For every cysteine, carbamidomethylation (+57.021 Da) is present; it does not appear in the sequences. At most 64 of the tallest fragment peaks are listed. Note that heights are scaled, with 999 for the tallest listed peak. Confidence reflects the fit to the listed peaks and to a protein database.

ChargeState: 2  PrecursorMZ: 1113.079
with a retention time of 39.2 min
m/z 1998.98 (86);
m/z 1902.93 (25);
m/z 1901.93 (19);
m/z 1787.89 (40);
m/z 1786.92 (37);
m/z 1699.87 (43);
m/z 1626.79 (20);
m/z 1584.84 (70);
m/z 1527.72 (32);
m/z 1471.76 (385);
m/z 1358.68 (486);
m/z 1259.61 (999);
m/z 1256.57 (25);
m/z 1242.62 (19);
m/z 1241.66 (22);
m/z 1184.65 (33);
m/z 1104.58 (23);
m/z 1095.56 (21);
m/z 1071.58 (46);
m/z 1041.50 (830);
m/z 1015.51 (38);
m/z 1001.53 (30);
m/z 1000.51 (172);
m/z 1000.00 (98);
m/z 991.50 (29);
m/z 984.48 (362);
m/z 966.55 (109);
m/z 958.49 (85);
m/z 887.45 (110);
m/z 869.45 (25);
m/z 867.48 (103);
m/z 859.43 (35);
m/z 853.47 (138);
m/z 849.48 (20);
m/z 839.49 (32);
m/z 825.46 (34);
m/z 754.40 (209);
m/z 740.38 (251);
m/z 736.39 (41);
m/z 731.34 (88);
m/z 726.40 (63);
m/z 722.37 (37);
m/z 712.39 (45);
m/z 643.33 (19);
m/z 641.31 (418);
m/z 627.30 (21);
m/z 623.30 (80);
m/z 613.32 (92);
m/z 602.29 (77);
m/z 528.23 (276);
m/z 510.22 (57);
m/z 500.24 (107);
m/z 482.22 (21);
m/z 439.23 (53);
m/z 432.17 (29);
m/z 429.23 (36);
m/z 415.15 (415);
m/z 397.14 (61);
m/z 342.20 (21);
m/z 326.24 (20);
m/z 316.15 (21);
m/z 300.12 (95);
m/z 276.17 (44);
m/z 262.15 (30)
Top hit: LLPDSDILVFAGPGVEYYTR
Conf.: 99%
Runners-up: n/a
PTMs: none
Elemental formula: C104H157N23O31
Monoisotopic mass: 2224.1416 Da
Bond coverage: 13 of 19
Source protein: Adventurous gliding motility protein CglE (MXAN_4866, Q1D2U9)
Protein positions: 157-176
Neutral mass: 2224.143 Da
Order not shown by the fragments: D4-S5, F10-A11, P13-V15, T19-R20
Peaks accounted for: y2+ (276.17) | y3+ (439.23) | y4+ (602.29) | y5+ (731.34) | y8+ (984.48) | y9+ (1041.50) | y11+ (1259.61) | y12+ (1358.68) | y13+ (1471.76) | y13++ (736.39) | y14+ (1584.84) | y15+ (1699.87) | y17+ (1901.93) | y18+ (1998.98) | y18++ (1000.00) | b6+ (641.31) | b7+ (754.40) | b8+ (867.48) | b9+ (966.55) | b11+ (1184.65) | b17+ (1786.92) | b6-H2O+ (623.30) | b8-H2O+ (849.48) | a6+ (613.32) | a7+ (726.40) | a8+ (839.49) | int. PDS (300.12) | int. SDI (316.15) | int. ILV (326.24) | int. DIL (342.20) | int. PDSD (415.15) | int. SDIL (429.23) | int. PDSDI (528.23) | y18++ isotope (1000.51) | y17+ isotope (1902.93)

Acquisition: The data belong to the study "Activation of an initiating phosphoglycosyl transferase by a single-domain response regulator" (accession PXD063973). Taxon: Myxococcus xanthus DK 1622. Conditions of this sample: strain: DK1622 background; material: cells. Peptides were generated by digestion with trypsin. Instrument = Orbitrap Exploris 480; fragmentation = HCD.